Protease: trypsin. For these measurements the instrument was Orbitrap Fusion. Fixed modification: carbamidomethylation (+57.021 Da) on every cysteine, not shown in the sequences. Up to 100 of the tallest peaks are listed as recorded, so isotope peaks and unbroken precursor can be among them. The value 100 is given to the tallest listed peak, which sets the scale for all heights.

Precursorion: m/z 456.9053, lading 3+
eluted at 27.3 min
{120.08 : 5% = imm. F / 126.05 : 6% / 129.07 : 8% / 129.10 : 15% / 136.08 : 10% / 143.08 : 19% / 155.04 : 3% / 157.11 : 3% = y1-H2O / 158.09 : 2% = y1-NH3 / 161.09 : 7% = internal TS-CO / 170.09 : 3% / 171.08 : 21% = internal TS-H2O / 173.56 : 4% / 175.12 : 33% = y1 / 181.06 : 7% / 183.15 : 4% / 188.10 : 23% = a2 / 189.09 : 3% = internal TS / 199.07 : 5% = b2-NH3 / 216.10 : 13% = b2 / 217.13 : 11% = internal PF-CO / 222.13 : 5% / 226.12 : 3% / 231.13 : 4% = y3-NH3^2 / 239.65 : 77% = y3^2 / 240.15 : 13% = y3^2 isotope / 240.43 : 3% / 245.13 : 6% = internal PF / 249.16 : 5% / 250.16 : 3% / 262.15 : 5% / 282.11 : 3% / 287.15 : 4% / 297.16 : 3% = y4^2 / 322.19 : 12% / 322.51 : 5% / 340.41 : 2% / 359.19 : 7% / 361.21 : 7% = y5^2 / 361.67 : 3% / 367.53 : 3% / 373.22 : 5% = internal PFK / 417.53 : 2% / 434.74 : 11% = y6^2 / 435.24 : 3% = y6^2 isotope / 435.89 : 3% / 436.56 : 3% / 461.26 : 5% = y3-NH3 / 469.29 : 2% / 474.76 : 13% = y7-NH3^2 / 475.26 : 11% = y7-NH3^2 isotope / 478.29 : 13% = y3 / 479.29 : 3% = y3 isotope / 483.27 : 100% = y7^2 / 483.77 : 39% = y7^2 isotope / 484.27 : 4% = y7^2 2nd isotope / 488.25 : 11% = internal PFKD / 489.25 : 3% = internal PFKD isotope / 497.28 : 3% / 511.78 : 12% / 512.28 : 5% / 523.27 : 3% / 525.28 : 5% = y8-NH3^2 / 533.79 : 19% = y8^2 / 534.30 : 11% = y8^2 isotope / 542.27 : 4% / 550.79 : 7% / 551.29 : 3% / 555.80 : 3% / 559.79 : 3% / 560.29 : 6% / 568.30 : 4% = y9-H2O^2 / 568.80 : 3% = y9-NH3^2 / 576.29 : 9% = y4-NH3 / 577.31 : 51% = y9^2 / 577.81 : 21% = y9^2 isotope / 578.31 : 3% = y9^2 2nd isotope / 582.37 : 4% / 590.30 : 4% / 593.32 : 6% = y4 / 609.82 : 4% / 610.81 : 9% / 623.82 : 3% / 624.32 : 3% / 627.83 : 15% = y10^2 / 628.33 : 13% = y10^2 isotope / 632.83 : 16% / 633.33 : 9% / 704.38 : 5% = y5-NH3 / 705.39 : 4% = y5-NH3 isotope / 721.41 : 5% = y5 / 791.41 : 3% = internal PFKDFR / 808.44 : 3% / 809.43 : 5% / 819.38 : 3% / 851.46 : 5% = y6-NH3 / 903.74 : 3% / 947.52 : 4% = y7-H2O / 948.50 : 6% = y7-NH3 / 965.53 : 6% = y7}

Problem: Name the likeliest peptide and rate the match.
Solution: NTSTPFKDFRR
Est. probability: 99%
Alternatives: none close

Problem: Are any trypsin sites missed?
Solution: 2, on the C-terminal side of K7 and R10.

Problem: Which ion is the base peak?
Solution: m/z: 483.27 | Ion: y7^2 | Description: the last 7 residues (PFKDFRR), charge 2+

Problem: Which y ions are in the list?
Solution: y1, y3, y4, y5, y6, y7, y8, y9 and y10.

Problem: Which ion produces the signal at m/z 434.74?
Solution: m/z 434.74 = y6^2; the last 6 residues (FKDFRR), charge 2+.